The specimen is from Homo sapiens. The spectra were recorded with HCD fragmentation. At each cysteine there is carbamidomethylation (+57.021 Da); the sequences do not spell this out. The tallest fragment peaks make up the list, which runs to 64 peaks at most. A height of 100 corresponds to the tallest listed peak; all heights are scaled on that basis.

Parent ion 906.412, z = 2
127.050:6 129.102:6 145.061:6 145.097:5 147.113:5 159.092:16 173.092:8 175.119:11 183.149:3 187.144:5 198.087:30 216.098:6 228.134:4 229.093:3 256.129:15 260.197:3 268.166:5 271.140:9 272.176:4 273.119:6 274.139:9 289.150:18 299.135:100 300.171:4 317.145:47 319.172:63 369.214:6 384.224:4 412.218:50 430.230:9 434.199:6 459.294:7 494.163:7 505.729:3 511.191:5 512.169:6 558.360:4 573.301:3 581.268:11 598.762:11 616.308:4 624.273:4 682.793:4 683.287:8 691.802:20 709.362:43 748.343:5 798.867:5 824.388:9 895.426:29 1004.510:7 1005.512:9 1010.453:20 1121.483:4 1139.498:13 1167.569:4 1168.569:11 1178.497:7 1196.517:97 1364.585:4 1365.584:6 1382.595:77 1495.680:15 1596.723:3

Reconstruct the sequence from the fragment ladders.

At charge 2+, a precursor m/z of 906.412 gives a neutral mass of 1810.809 Da.

From a start of water plus a proton (19.018), the y ions read from the C-terminal end:
y1 175.119: +156.101 = R
y3 319.172: +144.053 = tentatively G + S, order unknown
y4 434.199: +115.027 = D
y5 581.268: +147.069 = F
y6 709.362: +128.094 = K
y7 824.388: +115.026 = D
y8 895.426: +71.038 = A
y9 1010.453: +115.027 = D
y10 1139.498: +129.045 = E
y11 1196.517: +57.019 = G
y12 1382.595: +186.078 = W
y13 1495.680: +113.085 = L/I
y14 1596.723: +101.043 = T
Final y -> MH+: 215.09 = tentatively N + T, or Q + S, order unknown

b ions, from the N-terminus, starting at a proton (1.007):
b(n) 145.061: +144.054 = tentatively G + S, order unknown
b(n) 216.098: +71.037 = A
b(n) 317.145: +101.047 = T
b(n) 430.230: +113.085 = L/I
b(n) 616.308: +186.078 = W

What the steps support is [144.054 Da]ATLWGEDADKFD[144.053 Da]R; they leave the rest open. Any L could be I.

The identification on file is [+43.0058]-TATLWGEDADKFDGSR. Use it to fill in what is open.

The gap of 144.054 is [+43.0058]-T, calculated 144.053.
The gap of 144.053 is GS, calculated 144.053.
Its calculated mass is 1810.812 Da, and the precursor gives 1810.809.

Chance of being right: 99%
Fragment ions: y1 = 175.119 | y3 = 319.172 | y4 = 434.199 | y5 = 581.268 | y6 = 709.362 | y7 = 824.388 | y8 = 895.426 | y9 = 1010.453 | y9++ = 505.729 | y10 = 1139.498 | y11 = 1196.517 | y11++ = 598.762 | y12 = 1382.595 | y12++ = 691.802 | y13 = 1495.680 | y13++ = 748.343 | y14 = 1596.723 | y14++ = 798.867 | b1 = 145.061 | b2 = 216.098 | b3 = 317.145 | b4 = 430.230 | b5 = 616.308 | y10-H2O = 1121.483 | y11-H2O = 1178.497 | y12-H2O = 1364.585 | y12-H2O++ = 682.793 | y12-NH3++ = 683.287 | b2-H2O = 198.087 | b3-H2O = 299.135 | b4-H2O = 412.218 | a3 = 289.150 | int AT-CO = 145.097 | int AT = 173.092 | int LW-CO = 272.176 | int LW = 300.171 | immonium W = 159.092 | y12-H2O M+1 = 1365.584